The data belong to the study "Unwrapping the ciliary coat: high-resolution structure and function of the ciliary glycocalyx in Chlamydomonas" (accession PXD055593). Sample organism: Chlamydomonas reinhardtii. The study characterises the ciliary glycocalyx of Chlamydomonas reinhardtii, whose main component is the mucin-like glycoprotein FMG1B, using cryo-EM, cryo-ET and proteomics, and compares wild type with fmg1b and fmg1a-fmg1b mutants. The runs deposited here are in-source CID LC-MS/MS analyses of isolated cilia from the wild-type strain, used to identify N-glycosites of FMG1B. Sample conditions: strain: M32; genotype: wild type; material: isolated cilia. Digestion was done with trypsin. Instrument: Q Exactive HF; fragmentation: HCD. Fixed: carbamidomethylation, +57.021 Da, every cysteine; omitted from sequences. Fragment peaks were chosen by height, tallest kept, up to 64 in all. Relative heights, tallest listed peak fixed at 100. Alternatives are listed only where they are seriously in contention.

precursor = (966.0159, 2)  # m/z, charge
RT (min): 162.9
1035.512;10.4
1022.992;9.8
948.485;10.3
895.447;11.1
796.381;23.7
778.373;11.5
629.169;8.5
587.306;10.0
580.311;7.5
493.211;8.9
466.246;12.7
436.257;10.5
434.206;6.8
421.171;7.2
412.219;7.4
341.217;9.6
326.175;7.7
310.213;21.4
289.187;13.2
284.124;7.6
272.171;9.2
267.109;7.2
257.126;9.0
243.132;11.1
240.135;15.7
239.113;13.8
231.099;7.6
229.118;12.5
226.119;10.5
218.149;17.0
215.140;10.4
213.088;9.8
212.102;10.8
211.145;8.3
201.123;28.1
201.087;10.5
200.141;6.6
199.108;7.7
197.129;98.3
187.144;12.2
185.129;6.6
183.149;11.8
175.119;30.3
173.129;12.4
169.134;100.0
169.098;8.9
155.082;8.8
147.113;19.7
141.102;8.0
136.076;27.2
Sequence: PVLTEKDIDDLQQFAAK
Probability: 0.90
Competing matches: -
Modified residues: none
Molecular formula: C86H139N21O29
Calculated monoisotopic mass: 1930.0048 Da
Intensity explained: 51%
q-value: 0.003
Taxon: Chlamydomonas reinhardtii
Termini: one end was not made by the enzyme
Order not fixed by the main ion series: P1-V2, T4-I8, D9-Q13
Peak labels:
1035.512;10.4 = y9+
1022.992;9.8 = n/a
948.485;10.3 = n/a
895.447;11.1 = n/a
796.381;23.7 = n/a
778.373;11.5 = n/a
629.169;8.5 = n/a
587.306;10.0 = n/a
580.311;7.5 = n/a
493.211;8.9 = n/a
466.246;12.7 = n/a
436.257;10.5 = y4+
434.206;6.8 = n/a
421.171;7.2 = n/a
412.219;7.4 = n/a
341.217;9.6 = n/a
326.175;7.7 = n/a
310.213;21.4 = b3+
289.187;13.2 = y3+
284.124;7.6 = n/a
272.171;9.2 = n/a
267.109;7.2 = n/a
257.126;9.0 = int QQ
243.132;11.1 = n/a
240.135;15.7 = n/a
239.113;13.8 = n/a
231.099;7.6 = int TE
229.118;12.5 = int DI
226.119;10.5 = n/a
218.149;17.0 = y2+
215.140;10.4 = int LT
213.088;9.8 = int TE-H2O
212.102;10.8 = n/a
211.145;8.3 = n/a
201.123;28.1 = y2-NH3+
201.087;10.5 = n/a
200.141;6.6 = y2-H2O+
199.108;7.7 = n/a
197.129;98.3 = b2+
187.144;12.2 = int LT-CO
185.129;6.6 = n/a
183.149;11.8 = n/a
175.119;30.3 = n/a
173.129;12.4 = n/a
169.134;100.0 = a2+
169.098;8.9 = n/a
155.082;8.8 = n/a
147.113;19.7 = y1+
141.102;8.0 = n/a
136.076;27.2 = n/a